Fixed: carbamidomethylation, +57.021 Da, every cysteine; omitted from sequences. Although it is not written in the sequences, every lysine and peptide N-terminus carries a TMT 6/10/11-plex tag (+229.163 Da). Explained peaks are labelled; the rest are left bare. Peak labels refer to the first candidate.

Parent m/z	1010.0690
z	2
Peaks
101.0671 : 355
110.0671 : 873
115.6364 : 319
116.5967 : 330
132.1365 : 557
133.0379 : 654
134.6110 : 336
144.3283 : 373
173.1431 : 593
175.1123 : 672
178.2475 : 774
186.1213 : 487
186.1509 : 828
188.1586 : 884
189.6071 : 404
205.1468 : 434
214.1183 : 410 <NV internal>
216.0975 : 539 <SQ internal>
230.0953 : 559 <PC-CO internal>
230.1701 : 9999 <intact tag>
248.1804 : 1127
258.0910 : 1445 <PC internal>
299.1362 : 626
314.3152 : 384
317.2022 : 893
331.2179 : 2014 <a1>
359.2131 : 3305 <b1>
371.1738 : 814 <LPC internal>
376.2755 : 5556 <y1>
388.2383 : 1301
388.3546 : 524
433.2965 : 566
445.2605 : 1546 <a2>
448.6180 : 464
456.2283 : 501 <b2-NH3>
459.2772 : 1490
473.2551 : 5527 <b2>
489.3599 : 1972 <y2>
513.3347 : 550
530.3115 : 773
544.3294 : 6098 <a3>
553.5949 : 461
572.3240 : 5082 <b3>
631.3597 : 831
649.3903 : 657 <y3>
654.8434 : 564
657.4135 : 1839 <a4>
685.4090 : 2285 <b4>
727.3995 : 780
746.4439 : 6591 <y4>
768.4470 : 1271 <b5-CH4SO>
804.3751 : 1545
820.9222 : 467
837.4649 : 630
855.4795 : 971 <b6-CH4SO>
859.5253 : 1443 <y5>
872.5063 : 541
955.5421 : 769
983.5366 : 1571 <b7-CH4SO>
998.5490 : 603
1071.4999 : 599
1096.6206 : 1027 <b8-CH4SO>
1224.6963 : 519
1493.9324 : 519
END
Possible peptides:
1. ENVIM[Oxidation]SQILPCIK [very strong, 99%]
Molecular formula: C83[13C]8H157N19[15N]2O25S2
Calculated monoisotopic mass: 2018.1310 Da
Precursor mass error: -3.7 ppm
Matched intensity: 70%
Cleavages seen: 9 of 12
Protein: Serine/threonine-protein phosphatase 2A 65 kDa regulatory subunit A alpha isoform (PPP2R1A, P30153)
Residues: 319-331
Stretches of unproven order: M5-I8

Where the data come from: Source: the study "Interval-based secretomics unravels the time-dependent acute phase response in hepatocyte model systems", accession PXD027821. The sample was obtained from Homo sapiens. The sample: material: secretome (cell culture supernatant). The proteins had been digested by trypsin. Data acquired on Q Exactive.